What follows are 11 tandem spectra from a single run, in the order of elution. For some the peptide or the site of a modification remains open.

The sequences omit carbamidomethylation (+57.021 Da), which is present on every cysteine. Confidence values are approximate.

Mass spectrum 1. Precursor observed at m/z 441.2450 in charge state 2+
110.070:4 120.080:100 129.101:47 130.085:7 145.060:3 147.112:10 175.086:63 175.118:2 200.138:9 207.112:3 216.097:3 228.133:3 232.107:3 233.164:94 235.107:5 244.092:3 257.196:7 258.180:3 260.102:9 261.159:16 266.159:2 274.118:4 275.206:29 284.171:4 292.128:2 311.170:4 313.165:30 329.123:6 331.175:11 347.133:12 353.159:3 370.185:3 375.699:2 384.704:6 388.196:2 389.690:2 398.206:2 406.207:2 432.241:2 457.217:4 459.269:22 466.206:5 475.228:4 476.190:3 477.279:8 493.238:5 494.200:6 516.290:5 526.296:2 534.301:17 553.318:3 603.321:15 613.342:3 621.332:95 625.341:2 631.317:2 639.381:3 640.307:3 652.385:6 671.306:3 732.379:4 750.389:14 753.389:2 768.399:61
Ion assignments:
ion	m/z
Imm-F	120.080
y1-H2O	129.101
y1-NH3	130.085
int. SG	145.060
y1	147.112
int. FS-CO	207.112
int. GW[Oxidation]-CO	232.107
a2	233.164
int. FS	235.107
y2-H2O	257.196
y2-NH3	258.180
int. GW[Oxidation]	260.102
b2	261.159
int. FSG-H2O	274.118
y2	275.206
int. FSG	292.128
y5++	311.170
int. SGW[Oxidation]-H2O	329.123
int. W[Oxidation]K	331.175
int. SGW[Oxidation]	347.133
y6-H2O++	375.699
y6++	384.704
int. GW[Oxidation]K	388.196
prec-H2O++	432.241
y3-H2O	459.269
int. SGW[Oxidation]K	475.228
y3	477.279
int. FSGW[Oxidation]	494.200
y4-H2O	516.290
y4	534.301
y5-H2O	603.321
y5	621.332
y6-H2O	750.389
y6	768.399
Possible peptides:
* LFSGW[Oxidation]KK (high, 90%)
Modifications: oxidation on W5
Theoretical neutral mass: 880.4807 Da
Matched intensity: 77%
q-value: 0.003
Protein: Peptidase subfamily M16B-like protein (Fjoh_1543, A5FJP3)
Taxon: Flavobacterium johnsoniae
Precursor neutral mass: 880.475 Da

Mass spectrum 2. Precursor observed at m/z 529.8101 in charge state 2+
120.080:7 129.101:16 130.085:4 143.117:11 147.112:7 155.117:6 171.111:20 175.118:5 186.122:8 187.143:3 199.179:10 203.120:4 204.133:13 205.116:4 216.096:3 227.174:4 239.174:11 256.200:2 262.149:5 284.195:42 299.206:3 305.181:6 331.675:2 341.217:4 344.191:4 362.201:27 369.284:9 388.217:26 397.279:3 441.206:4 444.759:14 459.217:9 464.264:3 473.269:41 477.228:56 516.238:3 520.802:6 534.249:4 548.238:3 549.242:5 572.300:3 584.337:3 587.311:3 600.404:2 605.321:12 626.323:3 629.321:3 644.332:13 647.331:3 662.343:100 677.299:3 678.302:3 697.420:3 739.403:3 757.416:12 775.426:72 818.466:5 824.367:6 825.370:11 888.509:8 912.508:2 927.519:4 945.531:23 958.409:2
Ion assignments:
ion	m/z
y1-H2O	129.101
y1-NH3	130.085
a2	143.117
y1	147.112
b2	171.111
y2-H2O	186.122
int. II-CO	199.179
y2	204.133
int. GTG	216.096
int. II	227.174
a3	256.200
b3	284.195
int. IGK	299.206
y3	305.181
y7++	331.675
int. GIIG	341.217
y4-H2O	344.191
y4	362.201
a4	369.284
y8++	388.217
b4	397.279
y9++	444.759
y5-H2O	459.217
y10-H2O++	464.264
y10++	473.269
y5	477.228
prec-H2O++	520.802
y6-H2O	587.311
y6	605.321
y7-H2O	644.332
y7	662.343
b7	697.420
y8-H2O	757.416
y8	775.426
y9	888.509
b10	912.508
y10-H2O	927.519
y10	945.531
Possible peptides:
* IGIIGKN[Deamidated]GTGK (very high, 99%)
Modifications: deamidation on N7
Theoretical neutral mass: 1057.6132 Da
Matched intensity: 84%
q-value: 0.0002
Protein: ABC transporter related (Fjoh_4996, A5F9X7)
Taxon: Flavobacterium johnsoniae
Precursor neutral mass: 1057.606 Da

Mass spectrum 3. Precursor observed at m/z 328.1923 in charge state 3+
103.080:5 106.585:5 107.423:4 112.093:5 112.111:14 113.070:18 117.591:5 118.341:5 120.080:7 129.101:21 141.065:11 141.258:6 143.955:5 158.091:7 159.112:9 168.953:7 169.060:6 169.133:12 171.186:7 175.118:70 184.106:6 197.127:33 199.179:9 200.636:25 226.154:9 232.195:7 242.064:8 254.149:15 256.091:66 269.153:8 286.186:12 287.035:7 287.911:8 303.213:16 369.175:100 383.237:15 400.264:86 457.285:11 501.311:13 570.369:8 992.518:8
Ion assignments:
ion	m/z
a1	112.111
y1-NH3	158.091
a2	169.133
y1	175.118
b2	197.127
y3++	200.636
a3	226.154
b3	254.149
y2-NH3	286.186
y2	303.213
b4	369.175
y3-NH3	383.237
y3	400.264
y4	501.311
Possible peptides:
* [Delta:H(2)C(2)]-LGGDLTPKR (high, 90%)
Modifications: an acetaldehyde adduct on the N-terminus
Theoretical neutral mass: 981.5607 Da
Matched intensity: 61%
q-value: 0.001
Protein: Energy-dependent translational throttle protein EttA (ettA, A5FFT5)
Taxon: Flavobacterium johnsoniae
Precursor neutral mass: 981.555 Da

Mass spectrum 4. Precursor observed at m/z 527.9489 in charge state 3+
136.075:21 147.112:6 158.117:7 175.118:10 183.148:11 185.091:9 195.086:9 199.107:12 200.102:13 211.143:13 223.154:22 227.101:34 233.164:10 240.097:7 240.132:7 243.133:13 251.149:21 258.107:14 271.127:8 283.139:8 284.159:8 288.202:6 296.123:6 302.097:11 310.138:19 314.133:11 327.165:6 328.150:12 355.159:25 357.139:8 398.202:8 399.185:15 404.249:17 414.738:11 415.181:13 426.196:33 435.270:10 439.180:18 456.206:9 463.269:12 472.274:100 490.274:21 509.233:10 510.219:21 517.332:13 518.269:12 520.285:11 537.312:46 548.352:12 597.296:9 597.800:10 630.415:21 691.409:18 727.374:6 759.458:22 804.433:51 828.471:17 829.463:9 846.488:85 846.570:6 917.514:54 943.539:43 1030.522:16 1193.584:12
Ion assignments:
ion	m/z
Imm-Y	136.075
y1	175.118
y2	288.202
y6++	414.738
y3	435.270
b8-NH3++	509.233
y4	548.352
y9++	597.296
y9++ iso1	597.800
y5	691.409
y11++	727.374
y6	828.471
y8	1030.522
y9	1193.584
Possible peptides:
* KFLYSDHE[Methyl]IFLR (low, 40%)
* another sequence or form (low, 60%)
Precursor neutral mass: 1580.825 Da

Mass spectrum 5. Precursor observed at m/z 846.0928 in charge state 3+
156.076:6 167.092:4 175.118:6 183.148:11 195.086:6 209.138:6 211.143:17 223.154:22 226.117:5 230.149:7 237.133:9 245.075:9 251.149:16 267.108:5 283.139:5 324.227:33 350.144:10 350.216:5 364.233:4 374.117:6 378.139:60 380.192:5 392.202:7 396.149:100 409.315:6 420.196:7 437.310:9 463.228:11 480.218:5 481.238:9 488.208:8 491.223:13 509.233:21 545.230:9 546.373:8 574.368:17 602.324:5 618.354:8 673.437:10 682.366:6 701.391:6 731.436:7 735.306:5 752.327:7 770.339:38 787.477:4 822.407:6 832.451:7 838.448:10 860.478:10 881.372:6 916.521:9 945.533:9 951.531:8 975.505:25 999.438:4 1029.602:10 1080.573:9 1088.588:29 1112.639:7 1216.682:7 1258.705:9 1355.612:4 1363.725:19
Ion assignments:
ion	m/z
int. PQG	283.139
int. IPI	324.227
int. IHV	350.216
int. LIH	364.233
b3-H2O	378.139
int. EHI	380.192
b3	396.149
int. PQGH	420.196
int. IPIL	437.310
int. HVNE	480.218
a4	481.238
y5	488.208
b4-H2O	491.223
b4	509.233
y6	545.230
int. PILIH	574.368
int. PILIHV	673.437
y8-H2O	752.327
y8	770.339
b7	832.451
y9-NH3	881.372
b8	945.533
y10	999.438
y13	1355.612
Possible peptides:
* EEHIPILIHVNELTQPQGHSTSG (high, 90%)
Modifications: none
Theoretical neutral mass: 2535.2718 Da
Matched intensity: 51%
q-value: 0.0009
Protein: 3-methyl-2-oxobutanoate dehydrogenase (2-methylpropanoyl-transferring) (Fjoh_4512, A5FBA2)
Taxon: Flavobacterium johnsoniae
Precursor neutral mass: 2535.257 Da
Peptide ends: one end was not made by the enzyme

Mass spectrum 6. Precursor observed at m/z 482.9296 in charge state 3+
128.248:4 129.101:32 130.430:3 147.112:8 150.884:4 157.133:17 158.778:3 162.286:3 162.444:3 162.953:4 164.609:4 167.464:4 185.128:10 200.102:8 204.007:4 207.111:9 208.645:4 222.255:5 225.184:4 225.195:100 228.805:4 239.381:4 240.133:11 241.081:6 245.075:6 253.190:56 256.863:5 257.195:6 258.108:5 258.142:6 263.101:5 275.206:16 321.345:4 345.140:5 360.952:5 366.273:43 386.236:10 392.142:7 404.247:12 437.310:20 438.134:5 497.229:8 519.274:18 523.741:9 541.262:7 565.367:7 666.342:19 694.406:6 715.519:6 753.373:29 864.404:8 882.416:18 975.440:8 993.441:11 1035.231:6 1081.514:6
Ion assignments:
ion	m/z
y1-H2O	129.101
y1	147.112
int. LA-CO	157.133
int. LA	185.128
int. AQ	200.102
a2	225.195
int. EK-H2O	240.133
int. DE	245.075
b2	253.190
y2-H2O	257.195
int. QE	258.108
int. EK	258.142
int. FD	263.101
y2	275.206
int. QES	345.140
b3	366.273
y3-H2O	386.236
int. FDE	392.142
y3	404.247
b4	437.310
y8-NH3++	497.229
y4	519.274
y9++	541.262
b5	565.367
y5	666.342
b6	694.406
y6	753.373
y7-H2O	864.404
y7	882.416
y8-NH3	993.441
y9	1081.514
Possible peptides:
* [Delta:H(2)C(2)]-LILAQESFDEKK (high, 90%)
Modifications: an acetaldehyde adduct on the N-terminus
Theoretical neutral mass: 1445.7766 Da
Matched intensity: 81%
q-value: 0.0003
Protein: Sulfite reductase (Ferredoxin) (Fjoh_1504, A5FJT6)
Taxon: Flavobacterium johnsoniae
Precursor neutral mass: 1445.767 Da

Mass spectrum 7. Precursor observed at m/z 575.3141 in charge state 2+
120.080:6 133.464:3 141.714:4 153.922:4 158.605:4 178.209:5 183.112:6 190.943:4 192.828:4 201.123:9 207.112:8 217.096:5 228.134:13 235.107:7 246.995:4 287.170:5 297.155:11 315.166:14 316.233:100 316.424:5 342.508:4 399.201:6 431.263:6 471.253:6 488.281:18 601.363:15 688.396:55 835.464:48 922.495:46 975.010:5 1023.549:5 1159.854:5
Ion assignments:
ion	m/z
Imm-F	120.080
int. LS-H2O	183.112
int. LS	201.123
int. SF-CO	207.112
int. SF-H2O	217.096
b3	228.134
int. SF	235.107
a4	287.170
b4-H2O	297.155
b4	315.166
y2	316.233
y3	431.263
y4-NH3	471.253
y4	488.281
y5	601.363
y6	688.396
y7	835.464
y8	922.495
Possible peptides:
* GGLSFSLGDIR[Dimethyl] (high, 90%)
Modifications: dimethylation on R11
Theoretical neutral mass: 1148.6190 Da
Matched intensity: 86%
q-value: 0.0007
Protein: DNA-directed RNA polymerase subunit beta' (rpoC, A5FIJ4)
Taxon: Flavobacterium johnsoniae
Precursor neutral mass: 1148.614 Da

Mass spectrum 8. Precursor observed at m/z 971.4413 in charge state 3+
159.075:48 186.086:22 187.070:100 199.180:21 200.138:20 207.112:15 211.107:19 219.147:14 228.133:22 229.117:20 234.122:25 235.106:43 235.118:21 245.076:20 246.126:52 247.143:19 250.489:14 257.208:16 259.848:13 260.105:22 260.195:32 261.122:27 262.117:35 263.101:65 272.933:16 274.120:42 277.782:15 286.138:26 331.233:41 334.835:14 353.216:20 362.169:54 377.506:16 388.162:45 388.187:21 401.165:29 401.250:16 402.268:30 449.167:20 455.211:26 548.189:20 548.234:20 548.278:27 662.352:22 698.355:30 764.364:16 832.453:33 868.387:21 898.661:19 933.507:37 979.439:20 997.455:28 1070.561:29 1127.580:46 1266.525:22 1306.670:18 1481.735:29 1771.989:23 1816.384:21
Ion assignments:
ion	m/z
a2	159.075
b2	187.070
y2	260.195
b3	286.138
y3	331.233
int. VDF	362.169
int. CLN	388.162
b4	401.165
y4	402.268
b5	548.234
y6	662.352
y15-H2O++	764.364
y8	832.453
y9	933.507
y10	1070.561
y11	1127.580
y15-CH4SO	1481.735
Possible peptides:
* GEVDFVCLNFAN[Deamidated]GDM[Oxidation]VGHTGIMEAAIK (moderate, 75%)
* GEVDFVCLN[Deamidated]FANGDM[Oxidation]VGHTGIMEAAIK (very low, 15%)
Protein: 2,3-bisphosphoglycerate-independent phosphoglycerate mutase (gpmI, A5FJ26)
Taxon: Flavobacterium johnsoniae
Precursor neutral mass: 2911.302 Da

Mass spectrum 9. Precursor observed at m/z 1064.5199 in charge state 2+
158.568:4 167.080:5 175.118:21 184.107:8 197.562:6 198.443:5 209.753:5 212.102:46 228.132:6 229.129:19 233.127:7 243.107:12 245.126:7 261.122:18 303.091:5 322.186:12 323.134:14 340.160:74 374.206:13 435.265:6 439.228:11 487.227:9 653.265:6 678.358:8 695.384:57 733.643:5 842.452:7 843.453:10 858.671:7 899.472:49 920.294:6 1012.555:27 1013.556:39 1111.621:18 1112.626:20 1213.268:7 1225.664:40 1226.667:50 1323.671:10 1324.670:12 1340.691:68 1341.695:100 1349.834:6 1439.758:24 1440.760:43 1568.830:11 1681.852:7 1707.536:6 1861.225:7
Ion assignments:
ion	m/z
y1	175.118
y2	322.186
int. PNQ	340.160
int. PYI	374.206
y3	435.265
int. PNQV	439.228
int. FPNQ	487.227
y5-NH3	678.358
y5	695.384
y6	842.452
y7	899.472
y8	1012.555
y9	1111.621
y9 iso1	1112.626
y10	1225.664
y10 iso1	1226.667
y11-NH3	1323.671
y11-NH3 iso1	1324.670
y11	1340.691
y11 iso1	1341.695
y12	1439.758
y14	1681.852
Possible peptides:
* SDFPNQVN[Deamidated]NVLGFPYIFR (high, 85%)
* SDFPNQVNN[Deamidated]VLGFPYIFR (very low, 15%)
Modifications: deamidation on N8
Theoretical neutral mass: 2127.0425 Da
Matched intensity: 67%
Precursor neutral mass: 2127.025 Da

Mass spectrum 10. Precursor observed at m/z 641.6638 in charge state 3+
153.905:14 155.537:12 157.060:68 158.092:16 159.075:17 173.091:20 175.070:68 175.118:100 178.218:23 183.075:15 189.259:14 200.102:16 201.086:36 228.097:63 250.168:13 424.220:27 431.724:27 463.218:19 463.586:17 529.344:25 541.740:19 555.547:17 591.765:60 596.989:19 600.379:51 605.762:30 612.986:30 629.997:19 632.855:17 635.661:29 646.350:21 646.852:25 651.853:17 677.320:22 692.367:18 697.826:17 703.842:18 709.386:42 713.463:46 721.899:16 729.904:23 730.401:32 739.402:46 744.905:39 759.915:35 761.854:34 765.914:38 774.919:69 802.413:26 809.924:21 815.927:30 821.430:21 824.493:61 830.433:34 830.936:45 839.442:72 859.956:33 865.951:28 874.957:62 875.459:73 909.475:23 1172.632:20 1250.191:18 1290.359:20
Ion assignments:
ion	m/z
b2-H2O	157.060
y1-NH3	158.092
int. SA	159.075
int. AE-CO	173.091
b2	175.070
y1	175.118
int. AE-H2O	183.075
int. AQ	200.102
int. AE	201.086
b3-H2O	228.097
y7-H2O++	431.724
y4	529.344
y5	600.379
prec-H2O+++	635.661
y11++	646.350
y11++ iso1	646.852
y6	713.463
y13-H2O++	730.401
y13++	739.402
y14-H2O++	765.914
y14++	774.919
y15-H2O++	830.433
y15-H2O++ iso1	830.936
y15++	839.442
y16-H2O++	865.951
y16++	874.957
y16++ iso1	875.459
y17-H2O++	909.475
Possible peptides:
* SSAEASVIVAQEIAQLIR, carrying a calcium ion in place of two protons (+37.947 Da) at an undetermined site (high, 90%)
Protein: Glucosamine-6-phosphate deaminase (nagB, A5FB65)
Taxon: Flavobacterium johnsoniae
Precursor neutral mass: 1921.970 Da

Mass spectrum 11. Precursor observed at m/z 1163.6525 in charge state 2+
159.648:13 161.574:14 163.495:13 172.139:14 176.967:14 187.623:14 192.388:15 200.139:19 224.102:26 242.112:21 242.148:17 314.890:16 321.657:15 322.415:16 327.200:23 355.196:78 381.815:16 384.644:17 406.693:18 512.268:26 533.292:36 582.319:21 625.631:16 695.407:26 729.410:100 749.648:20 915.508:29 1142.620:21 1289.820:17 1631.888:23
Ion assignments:
ion	m/z
y2-H2O	200.139
b2-H2O	224.102
b2	242.112
int. QI	242.148
a3	327.200
b3	355.196
int. PVSLD	512.268
y5	533.292
b5	582.319
b6	695.407
y7	729.410
y9	915.508
y12	1142.620
y16	1631.888
Possible peptides:
* [Acetyl]-QALVQIYNIVVGASVPVSLDAK (low, 40%)
* another sequence or form (low, 60%)
Precursor neutral mass: 2325.290 Da

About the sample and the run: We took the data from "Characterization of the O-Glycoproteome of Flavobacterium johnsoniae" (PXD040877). The sample was obtained from Flavobacterium johnsoniae UW101. Sample conditions: strain: UW101; material: soluble fraction; extract: SDS-PAGE gel bands, trypsin digest. Proteolytic enzyme: trypsin. Instrument for these spectra: Orbitrap Fusion Lumos.